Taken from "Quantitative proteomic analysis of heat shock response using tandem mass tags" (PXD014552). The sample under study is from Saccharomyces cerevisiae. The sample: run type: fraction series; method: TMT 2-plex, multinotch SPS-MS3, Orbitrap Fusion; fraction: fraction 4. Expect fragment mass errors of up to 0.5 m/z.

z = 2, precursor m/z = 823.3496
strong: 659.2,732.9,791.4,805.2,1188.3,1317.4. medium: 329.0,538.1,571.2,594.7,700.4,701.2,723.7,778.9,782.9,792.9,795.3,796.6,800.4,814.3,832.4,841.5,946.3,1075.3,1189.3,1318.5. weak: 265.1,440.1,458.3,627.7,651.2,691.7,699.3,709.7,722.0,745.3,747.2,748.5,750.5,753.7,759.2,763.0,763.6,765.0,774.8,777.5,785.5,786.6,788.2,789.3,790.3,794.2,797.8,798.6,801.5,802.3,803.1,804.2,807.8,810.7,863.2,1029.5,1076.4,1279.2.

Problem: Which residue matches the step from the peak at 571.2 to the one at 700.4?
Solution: Measured gap 129.2 versus residue mass 129.0: a match to glutamate (E).

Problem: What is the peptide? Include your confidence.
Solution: [+229.1629]-HSM[+15.9949]SEEELEM[+15.9949]Y [99%]

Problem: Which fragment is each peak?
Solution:
y2	329.0
y3-H2O	440.1
b7(2+)	538.1
y4	571.2
b8(2+)	594.7
b9(2+)	659.2
y5	700.4
b10-H2O(2+)	723.7
b10(2+)	732.9
p-H2O(2+)	814.3
b6	946.3
b7	1075.3
b7 M+1	1076.4
b8	1188.3
b8 M+1	1189.3
b9	1317.4
b9 M+1	1318.5

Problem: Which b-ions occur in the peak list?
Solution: b6, b7, b8, b9 and b10.

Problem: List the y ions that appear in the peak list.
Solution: y2, y4 and y5.